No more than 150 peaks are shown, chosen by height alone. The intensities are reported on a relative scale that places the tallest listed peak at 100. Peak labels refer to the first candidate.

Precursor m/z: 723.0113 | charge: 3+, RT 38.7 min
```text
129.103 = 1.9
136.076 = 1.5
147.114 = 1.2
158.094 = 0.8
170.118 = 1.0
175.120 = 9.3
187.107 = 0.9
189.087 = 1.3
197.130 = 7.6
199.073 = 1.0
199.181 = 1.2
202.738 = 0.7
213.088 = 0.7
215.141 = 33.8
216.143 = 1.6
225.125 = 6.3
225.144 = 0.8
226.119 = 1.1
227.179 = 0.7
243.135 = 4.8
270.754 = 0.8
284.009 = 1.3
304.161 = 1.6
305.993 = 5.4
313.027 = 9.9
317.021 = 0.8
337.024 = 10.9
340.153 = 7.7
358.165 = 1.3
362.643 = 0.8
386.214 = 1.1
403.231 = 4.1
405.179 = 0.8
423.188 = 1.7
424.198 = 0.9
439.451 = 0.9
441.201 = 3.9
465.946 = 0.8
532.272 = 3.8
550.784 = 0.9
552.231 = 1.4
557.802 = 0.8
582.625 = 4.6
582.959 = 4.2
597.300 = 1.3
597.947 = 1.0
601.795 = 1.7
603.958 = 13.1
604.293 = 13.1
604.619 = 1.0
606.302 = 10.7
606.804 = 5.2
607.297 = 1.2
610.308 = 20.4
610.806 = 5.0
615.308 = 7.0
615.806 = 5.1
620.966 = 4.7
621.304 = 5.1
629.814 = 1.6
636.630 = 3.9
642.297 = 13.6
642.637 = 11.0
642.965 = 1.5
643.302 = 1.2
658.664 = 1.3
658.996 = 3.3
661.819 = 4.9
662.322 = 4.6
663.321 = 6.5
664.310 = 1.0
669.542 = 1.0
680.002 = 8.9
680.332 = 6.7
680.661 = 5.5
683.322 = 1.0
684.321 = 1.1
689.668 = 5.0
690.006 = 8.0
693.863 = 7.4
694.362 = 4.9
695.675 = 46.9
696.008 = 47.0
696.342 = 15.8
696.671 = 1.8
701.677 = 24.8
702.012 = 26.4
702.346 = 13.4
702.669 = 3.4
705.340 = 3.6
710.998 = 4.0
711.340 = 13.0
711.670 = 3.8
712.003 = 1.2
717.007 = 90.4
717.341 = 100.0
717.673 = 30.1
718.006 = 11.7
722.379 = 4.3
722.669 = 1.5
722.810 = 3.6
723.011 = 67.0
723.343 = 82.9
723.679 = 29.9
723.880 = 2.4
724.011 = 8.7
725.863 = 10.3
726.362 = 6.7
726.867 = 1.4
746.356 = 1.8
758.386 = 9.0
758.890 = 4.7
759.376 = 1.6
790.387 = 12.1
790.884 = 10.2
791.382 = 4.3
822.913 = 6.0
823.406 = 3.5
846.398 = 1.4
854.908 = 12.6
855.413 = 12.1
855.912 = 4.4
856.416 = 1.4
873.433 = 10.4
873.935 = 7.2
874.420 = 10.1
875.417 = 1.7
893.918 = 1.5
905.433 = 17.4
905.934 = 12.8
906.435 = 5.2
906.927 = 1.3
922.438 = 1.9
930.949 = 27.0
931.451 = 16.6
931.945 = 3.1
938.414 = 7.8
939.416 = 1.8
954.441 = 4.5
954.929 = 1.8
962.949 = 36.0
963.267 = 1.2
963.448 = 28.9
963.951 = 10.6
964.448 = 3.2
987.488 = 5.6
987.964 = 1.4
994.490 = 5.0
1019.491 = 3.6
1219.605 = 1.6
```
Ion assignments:
  175.120 y1
  304.161 y2
  403.231 y3
  532.272 y4
  663.321 y5
  938.414 y7
  661.819 y10^2
  725.863 y11^2
  790.387 y12^2
  854.908 y13^2
  905.433 y14^2
  603.958 y14^3
  962.949 y15^2
  642.297 y15^3
  1019.491 y16^2
  243.135 b2
  358.165 b3
  615.308 b10^2
  158.094 y1-17
  746.356 y6-64
  874.420 y7-64
  629.814 y10-64^2
  693.863 y11-64^2
  758.386 y12-64^2
  822.913 y13-64^2
  846.398 y13-17^2
  873.433 y14-64^2
  930.949 y15-64^2
  954.441 y15-17^2
  987.488 y16-64^2
  225.125 b2-18
  340.153 b3-18
  441.201 b4-18
  606.302 b10-18^2
  215.141 a2
  701.677 prec-64^3
  717.007 prec-18^3
  723.011 prec^3
  216.143 a2 M+1
  604.293 y14^3 M+1
  606.804 b10-18^2 M+1
  615.806 b10^2 M+1
  642.637 y15^3 M+1
  642.965 y15^3 M+2
  643.302 y15^3 M+3
  662.322 y10^2 M+1
  694.362 y11-64^2 M+1
  702.012 prec-64^3 M+1
  702.346 prec-64^3 M+2
  717.341 prec-18^3 M+1
  717.673 prec-18^3 M+2
  718.006 prec-18^3 M+3
  723.343 prec^3 M+1
  723.679 prec^3 M+2
  724.011 prec^3 M+3
  726.362 y11^2 M+1
  726.867 y11^2 M+2
  758.890 y12-64^2 M+1
  790.884 y12^2 M+1
  791.382 y12^2 M+2
  855.413 y13^2 M+1
  855.912 y13^2 M+2
  856.416 y13^2 M+3
  873.935 y14-64^2 M+1
  875.417 y7-64 M+1
  905.934 y14^2 M+1
  906.435 y14^2 M+2
  931.451 y15-64^2 M+1
  931.945 y15-64^2 M+2
  939.416 y7 M+1
  963.448 y15^2 M+1
  963.951 y15^2 M+2
  964.448 y15^2 M+3
Top candidate: ELDTEEKRLDQM(+15.99)MEVER
Match confidence: secure
Formula: C87H147N25O35S2
Precursor error: +8.7 ppm
Intensity explained: 75%
Bonds covered: 13 of 16
Protein: Cilia- and flagella-associated protein 45 (CFAP45, Q9UL16)
Residues: 220-236
Protein's organism: Homo sapiens
Order not shown by the fragments: R8-D10, Q11-M12

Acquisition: Biological source: Homo sapiens. The peptides come from proteins digested with trypsin. Fragmented by HCD.